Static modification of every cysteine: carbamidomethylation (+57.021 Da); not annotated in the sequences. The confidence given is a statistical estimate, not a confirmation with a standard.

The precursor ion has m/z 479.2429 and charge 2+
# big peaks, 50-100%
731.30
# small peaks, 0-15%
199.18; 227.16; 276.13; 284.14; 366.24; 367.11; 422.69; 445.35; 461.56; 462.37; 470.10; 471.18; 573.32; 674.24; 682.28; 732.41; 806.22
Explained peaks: y7 731.30, b2 227.16, a2 199.18, parent-H2O++ 470.10, y7 13C 732.41, y7++ 366.24, y6 674.24, b7 682.28, y4 462.37, y2 276.13, b3 284.14
Best candidate: LIGPDGEEK (0.99)
Elemental formula: C41H68N10O16; Monoisotopic mass: 956.4815 Da; Matched intensity: 93%; Bonds covered: 4 of 8; Species: Oryza sativa; Residues the ladder does not order: P4-D5, G6-E7, E8-K9

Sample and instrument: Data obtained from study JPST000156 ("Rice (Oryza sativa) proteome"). The biological material was derived from Oryza sativa. Sample details: material: undifferentiated cultured cells; extract: tryptic digest; fraction: IEF fraction 1. The proteins underwent trypsin digestion. Mass spectrometer: LTQ Orbitrap. Fragment masses are of low resolution, good to about 0.5 m/z.